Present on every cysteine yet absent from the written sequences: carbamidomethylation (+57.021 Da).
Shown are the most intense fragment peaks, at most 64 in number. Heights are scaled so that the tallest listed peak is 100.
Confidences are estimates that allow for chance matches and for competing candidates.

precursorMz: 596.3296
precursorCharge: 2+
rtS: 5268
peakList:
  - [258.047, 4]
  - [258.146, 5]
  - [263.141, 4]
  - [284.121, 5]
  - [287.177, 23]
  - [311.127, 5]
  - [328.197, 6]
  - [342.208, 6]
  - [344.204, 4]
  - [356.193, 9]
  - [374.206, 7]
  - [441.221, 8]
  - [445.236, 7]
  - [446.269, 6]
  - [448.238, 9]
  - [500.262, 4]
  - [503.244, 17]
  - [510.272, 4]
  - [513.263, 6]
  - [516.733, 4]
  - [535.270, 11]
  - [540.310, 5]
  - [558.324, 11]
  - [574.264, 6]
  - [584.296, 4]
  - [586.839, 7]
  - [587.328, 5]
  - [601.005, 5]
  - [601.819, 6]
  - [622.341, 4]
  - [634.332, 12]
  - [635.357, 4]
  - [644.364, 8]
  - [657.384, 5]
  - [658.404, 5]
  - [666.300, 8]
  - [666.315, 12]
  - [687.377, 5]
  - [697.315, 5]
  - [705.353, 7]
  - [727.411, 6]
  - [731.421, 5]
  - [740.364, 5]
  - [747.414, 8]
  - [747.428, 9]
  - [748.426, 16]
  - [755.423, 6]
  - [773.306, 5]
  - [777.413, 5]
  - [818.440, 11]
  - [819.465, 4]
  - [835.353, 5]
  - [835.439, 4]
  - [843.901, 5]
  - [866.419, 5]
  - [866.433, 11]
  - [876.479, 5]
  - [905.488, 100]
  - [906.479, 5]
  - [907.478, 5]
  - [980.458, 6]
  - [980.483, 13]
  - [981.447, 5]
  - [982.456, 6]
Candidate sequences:
1. [Delta:H(2)C(2)]-FLSAIVSSVDK (70%)
Measured neutral mass: 1190.645 Da
Peak assignments:
- 905.488: y_9
- 287.177: b_2
- 634.332: y_6
- 558.324: b_5
- 535.270: y_5
- 747.428: y_7
- 448.238: y_4
- 356.193: b_3-H2O
- 445.236: b_4
- 374.206: b_3
- 540.310: b_5-H2O
- 587.328: parent-H2O++
- 657.384: b_6

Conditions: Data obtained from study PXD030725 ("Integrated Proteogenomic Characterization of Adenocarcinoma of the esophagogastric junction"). The sample was prepared from Homo sapiens. Sample details: material: esophagogastric junction tissue. Cleaved with trypsin. Acquisition was done on autoflex.